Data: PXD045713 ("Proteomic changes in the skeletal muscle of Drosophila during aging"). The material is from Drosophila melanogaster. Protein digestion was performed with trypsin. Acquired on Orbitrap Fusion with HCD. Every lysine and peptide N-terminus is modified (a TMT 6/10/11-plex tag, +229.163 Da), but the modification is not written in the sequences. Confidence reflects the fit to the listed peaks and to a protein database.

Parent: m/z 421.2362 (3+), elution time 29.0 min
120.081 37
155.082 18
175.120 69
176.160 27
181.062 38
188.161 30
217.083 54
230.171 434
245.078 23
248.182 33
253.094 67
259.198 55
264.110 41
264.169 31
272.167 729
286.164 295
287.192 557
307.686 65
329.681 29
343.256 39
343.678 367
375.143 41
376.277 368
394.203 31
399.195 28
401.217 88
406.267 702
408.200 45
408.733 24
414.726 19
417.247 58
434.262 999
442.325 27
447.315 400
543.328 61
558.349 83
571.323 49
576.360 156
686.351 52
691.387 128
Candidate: GFHDEAK [99%]
Monoisotopic mass: 1260.6868 Da
Precursor mass error: -0.0 ppm
Intensity explained: 78%
Bond coverage: 6 of 6
Protein: IP11040p (Dmel\CG18547, Q9VGF3)
Protein positions: 12-18
Residues the ladder does not order: none
Assigned peaks: Imm-F 120.081, internal-DE-CO 217.083, cleaved tag 230.171, internal-DE 245.078, internal-HD 253.094, a1 259.198, b3^2+ 286.164, b1 287.192, b4^2+ 343.678, y1 376.277, b5-H2O^2+ 399.195, a2 406.267, b5^2+ 408.200, y5^2+ 414.726, b2 434.262, y2 447.315, a3 543.328, y3-H2O 558.349, b3 571.323, y3 576.360, b4 686.351, y4 691.387